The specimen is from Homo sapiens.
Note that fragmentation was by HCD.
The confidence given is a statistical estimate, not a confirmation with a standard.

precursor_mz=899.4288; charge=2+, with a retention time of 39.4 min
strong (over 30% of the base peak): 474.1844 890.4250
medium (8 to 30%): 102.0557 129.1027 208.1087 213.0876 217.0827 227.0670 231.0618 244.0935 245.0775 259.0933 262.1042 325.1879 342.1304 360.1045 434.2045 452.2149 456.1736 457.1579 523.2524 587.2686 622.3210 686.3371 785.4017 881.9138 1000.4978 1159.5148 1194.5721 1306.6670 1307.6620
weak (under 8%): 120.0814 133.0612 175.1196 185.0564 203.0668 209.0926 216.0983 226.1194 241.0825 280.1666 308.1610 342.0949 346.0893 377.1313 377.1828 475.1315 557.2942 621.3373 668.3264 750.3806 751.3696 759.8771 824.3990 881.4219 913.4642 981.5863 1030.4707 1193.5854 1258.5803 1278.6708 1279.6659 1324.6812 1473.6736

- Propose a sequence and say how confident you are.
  {"QPVSGAVEGKEELPDEN": "99%"}

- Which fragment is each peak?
  102.0557 (immonium E), 133.0612 (y1), 208.1087 (b2-H2O), 209.0926 (b2-NH3), 213.0876 (int PD), 216.0983 (int SGA), 226.1194 (b2), 241.0825 (int EE-H2O), 244.0935 (y2-H2O), 245.0775 (y2-NH3), 259.0933 (int EE), 262.1042 (y2), 308.1610 (b3-NH3), 325.1879 (b3), 342.1304 (int PDE), 360.1045 (y3-NH3), 377.1313 (y3), 452.2149 (b5-NH3), 456.1736 (y4-H2O), 457.1579 (y4-NH3), 474.1844 (y4), 523.2524 (b6-NH3), 587.2686 (y5), 621.3373 (b7-H2O), 622.3210 (b7-NH3), 750.3806 (b8-H2O), 751.3696 (b8-NH3), 759.8771 (b15-H2O++), 824.3990 (b16-H2O++), 890.4250 (precursor-H2O++), 1030.4707 (y9), 1159.5148 (y10), 1193.5854 (b12-H2O), 1194.5721 (b12-NH3), 1258.5803 (y11), 1306.6670 (b13-H2O), 1307.6620 (b13-NH3), 1324.6812 (b13), 1473.6736 (y14)

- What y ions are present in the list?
  y1, y2, y3, y4, y5, y9, y10, y11 and y14.

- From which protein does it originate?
  Caveolae-associated protein 2 (CAVIN2, O95810), residues 174 to 190.

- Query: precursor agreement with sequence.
  Calculated m/z 899.4287 implies an error of +0.1 ppm.